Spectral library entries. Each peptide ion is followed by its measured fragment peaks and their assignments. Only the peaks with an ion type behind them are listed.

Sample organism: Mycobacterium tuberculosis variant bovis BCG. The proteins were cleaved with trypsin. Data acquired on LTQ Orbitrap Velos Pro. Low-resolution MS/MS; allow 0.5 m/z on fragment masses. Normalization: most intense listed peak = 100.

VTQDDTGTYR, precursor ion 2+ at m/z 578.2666
> 173.12[4] "a2"
> 175.11[3] "y1"
> 201.06[8] "b2"
> 311.25[7] "b3-H2O"
> 338.21[8] "y2"
> 439.34[6] "y3"
> 444.26[11] "b4"
> 469.43[50] "y8-H2O 2+"
> 478.33[100] "y8 2+"
> 496.28[20] "y4"
> 497.42[4] "y4 isotope"
> 520.00[10] "y9-H2O 2+"
> 528.89[51] "y9 2+"
> 559.28[17] "b5"
> 569.38[92] "precursor-H2O 2+"
> 597.34[23] "y5"
> 598.38[6] "y5 isotope"
> 642.38[4] "b6-H2O"
> 660.27[7] "b6"
> 712.37[20] "y6"
> 713.39[6] "y6 isotope"
> 717.45[3] "b7"
> 827.40[53] "y7"
> 828.40[19] "y7 isotope"
> 937.52[7] "y8-H2O"
> 938.46[9] "y8-NH3"
> 955.46[56] "y8"
> 956.55[23] "y8 isotope"
> 981.42[3] "b9"
> 1056.51[6] "y9"
Reliability: 99%

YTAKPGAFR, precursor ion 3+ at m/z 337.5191
> 135.99[35] "imm. Y"
> 237.10[24] "a2"
> 265.06[26] "b2"
> 274.11[2] "y5 2+"
> 331.55[6] "precursor-H2O 3+"
> 373.80[100] "y7 2+"
> 415.40[3] "y8-H2O 2+"
> 424.33[88] "y8 2+"
> 547.27[26] "y5"
> 548.26[7] "y5 isotope"
Reliability: 99%

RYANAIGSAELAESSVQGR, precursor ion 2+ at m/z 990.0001
> 576.25[18] "b5"
> 633.34[100] "y6"
> 634.35[42] "y6 isotope"
> 689.35[29] "b6"
> 904.41[17] "b9"
> 946.47[82] "y9"
> 947.46[39] "y9 isotope"
> 1005.53[17] "a10"
> 1016.50[23] "b10-NH3"
> 1033.49[73] "b10"
> 1034.46[36] "b10 isotope"
> 1146.57[41] "y11 or b11"
> 1217.63[32] "b12"
> 1218.61[22] "b12 isotope"
> 1290.60[51] "y13"
> 1291.61[31] "y13 isotope"
> 1318.70[22] "a13"
> 1329.61[28] "b13-NH3"
> 1330.59[18] "b13-NH3 isotope"
> 1346.65[92] "b13"
> 1347.65[62] "b13 isotope"
> 1403.71[24] "y14"
> 1404.66[17] "y14 isotope"
> 1619.73[18] "b16"
> 1659.90[18] "y17"
> 1805.82[17] "y18-NH3"
> 1822.78[26] "y18"
> 1823.95[27] "y18 isotope"
Reliability: 99%

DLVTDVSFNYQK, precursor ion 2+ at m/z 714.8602
> 229.09[13] "b2"
> 328.20[16] "b3"
> 429.25[8] "b4"
> 438.27[14] "y3"
> 526.27[7] "b5-H2O"
> 544.30[15] "b5"
> 552.30[22] "y4"
> 600.93[29] "y10 2+"
> 625.29[14] "b6-H2O"
> 643.35[40] "b6"
> 644.33[8] "b6 isotope"
> 699.43[28] "y5"
> 700.40[8] "y5 isotope"
> 705.98[23] "precursor-H2O 2+"
> 730.39[6] "b7"
> 768.44[7] "y6-H2O"
> 786.40[100] "y6"
> 787.43[25] "y6 isotope"
> 859.38[8] "b8-H2O"
> 877.40[7] "b8"
> 885.48[25] "y7"
> 886.52[9] "y7 isotope"
> 991.47[10] "b9"
> 1000.60[27] "y8"
> 1001.56[9] "y8 isotope"
> 1084.61[7] "y9-NH3"
> 1101.56[71] "y9"
> 1102.55[28] "y9 isotope"
> 1200.70[8] "y10"
> 1282.64[14] "b11"
> 1283.71[8] "b11 isotope"
Reliability: 90%

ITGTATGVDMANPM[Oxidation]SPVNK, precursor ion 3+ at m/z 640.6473
> 394.79[83] "y7 2+"
> 451.91[24] "y8 2+"
> 457.31[13] "y4"
> 509.66[19] "b11 2+"
> 527.36[12] "b6-H2O or y5-NH3"
> 544.35[24] "y5"
> 552.98[13] "y10 2+"
> 557.88[15] "b12-H2O 2+"
> 610.19[31] "y11 2+"
> 683.40[19] "b8-H2O"
> 701.37[31] "b8"
> 738.77[13] "y14 2+"
> 788.39[100] "y7"
> 789.41[24] "y7 isotope"
> 816.44[27] "b9"
> 853.62[42] "y17 2+"
> 878.63[14] "b18-H2O 2+"
> 887.64[45] "b18 2+"
> 902.50[37] "y8"
> 903.58[15] "y8 isotope"
> 947.49[26] "b10"
> 1000.52[13] "b11-H2O"
> 1018.45[24] "b11"
> 1114.55[12] "b12-H2O"
> 1132.50[37] "b12"
Reliability: 99%